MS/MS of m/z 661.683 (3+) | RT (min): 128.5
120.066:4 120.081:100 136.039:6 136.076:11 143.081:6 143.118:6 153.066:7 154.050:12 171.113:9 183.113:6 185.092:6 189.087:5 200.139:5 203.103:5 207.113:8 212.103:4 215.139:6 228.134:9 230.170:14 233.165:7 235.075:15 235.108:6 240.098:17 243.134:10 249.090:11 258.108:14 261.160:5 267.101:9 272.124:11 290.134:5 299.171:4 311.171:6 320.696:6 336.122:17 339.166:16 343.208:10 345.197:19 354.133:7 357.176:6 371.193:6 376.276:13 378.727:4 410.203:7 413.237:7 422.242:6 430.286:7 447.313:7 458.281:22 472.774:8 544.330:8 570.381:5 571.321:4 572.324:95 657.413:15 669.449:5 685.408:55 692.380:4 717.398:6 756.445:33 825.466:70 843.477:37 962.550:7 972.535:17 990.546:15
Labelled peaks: y(1) (120.07) | imm(F) (120.08) | int. VA-CO (143.12) | int. VA (171.11) | int. IN-CO (200.14) | y(2)-CH4SO (203.10) | int. SF-CO (207.11) | int. IE-CO (215.14) | int. IN (228.13) | cleaved tag (230.17) | int. FI-CO (233.17) | int. SM(ox) (235.08) | int. SF (235.11) | int. EQ-H2O (240.10) | int. IE (243.13) | y(2)-H2O (249.09) | int. EQ (258.11) | int. FI (261.16) | y(2) (267.10) | y(3)-CH4SO (290.13) | int. NLA (299.17) | y(3)-H2O (336.12) | int. EQV-H2O (339.17) | b(1) (345.20) | y(3) (354.13) | int. EQV (357.18) | int. IEQ (371.19) | a(2) (430.29) | b(2) (458.28) | a(3) (544.33) | b(3) (572.32) | a(4) (657.41) | b(4) (685.41) | b(5) (756.45) | b(6)-H2O (825.47) | b(6) (843.48) | a(7) (962.55) | b(7)-H2O (972.54) | b(7) (990.55)
What it could be: {"(tmt)-DINLASFIEQVAVSM(ox)T": "99%"}
Modifications: a TMT 6/10/11-plex tag on the N-terminus and oxidation on M15
Calculated mass: 1982.0233 Da
Explained intensity: 81%
Stretches of unproven order: I8-V13

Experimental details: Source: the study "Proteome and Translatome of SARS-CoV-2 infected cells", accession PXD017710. The material is from Homo sapiens. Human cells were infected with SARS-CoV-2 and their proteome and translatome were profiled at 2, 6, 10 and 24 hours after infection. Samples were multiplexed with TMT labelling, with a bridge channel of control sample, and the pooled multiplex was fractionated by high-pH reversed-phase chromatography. Experimental condition: run type: fraction series; material: cells; fraction: 6. Proteins were subjected to digestion with trypsin. Data were collected with HCD fragmentation on Q Exactive HF.